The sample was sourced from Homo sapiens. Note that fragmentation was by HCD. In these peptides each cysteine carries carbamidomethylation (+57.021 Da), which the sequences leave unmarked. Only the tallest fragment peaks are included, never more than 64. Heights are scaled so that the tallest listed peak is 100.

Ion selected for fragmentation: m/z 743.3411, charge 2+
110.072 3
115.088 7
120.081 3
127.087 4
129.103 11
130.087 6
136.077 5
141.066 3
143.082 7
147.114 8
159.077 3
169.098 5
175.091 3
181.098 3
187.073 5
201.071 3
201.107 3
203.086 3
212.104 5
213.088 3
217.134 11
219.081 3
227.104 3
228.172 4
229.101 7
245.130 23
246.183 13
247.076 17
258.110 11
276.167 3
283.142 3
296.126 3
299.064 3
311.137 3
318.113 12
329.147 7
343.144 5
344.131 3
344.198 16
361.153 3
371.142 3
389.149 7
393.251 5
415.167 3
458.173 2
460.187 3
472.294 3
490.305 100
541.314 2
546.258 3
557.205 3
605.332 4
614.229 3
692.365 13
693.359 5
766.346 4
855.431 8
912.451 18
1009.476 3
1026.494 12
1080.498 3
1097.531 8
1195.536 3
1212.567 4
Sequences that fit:
- AAMDANGYSDPFVK, 0.99
Formula: C65H96N16O22S
Mass error: +4.8 ppm
Explained intensity: 79%
Backbone bonds with an ion: 12 of 13
From protein: Rabphilin-3A (RPH3A, Q9Y2J0)
Residues: 578-591
Taxon: Homo sapiens
Observed mass: 1484.668 Da
Residues the ladder does not order: none
Peak annotations: 147.114 y1, 246.183 y2, 393.251 y3, 490.305 y4, 605.332 y5, 692.365 y6, 855.431 y7, 912.451 y8, 1026.494 y9, 1097.531 y10, 1212.567 y11, 143.082 b2, 389.149 b4, 460.187 b5, 129.103 y1-H2O, 130.087 y1-NH3, 228.172 y2-H2O, 472.294 y4-H2O, 1009.476 y9-NH3, 1080.498 y10-NH3, 1195.536 y11-NH3, 371.142 b4-H2O, 557.205 b6-NH3, 614.229 b7-NH3, 115.088 a2, 361.153 a4, 159.077 DA-CO internal, 175.091 AM-CO internal, 187.073 DA internal, 203.086 AM internal, 213.088 DP internal, 217.134 PF-CO internal, 219.081 MD-CO internal, 245.130 PF internal, 247.076 MD internal, 318.113 AMD internal, 344.198 PFV internal, 120.081 immonium F, 136.077 immonium Y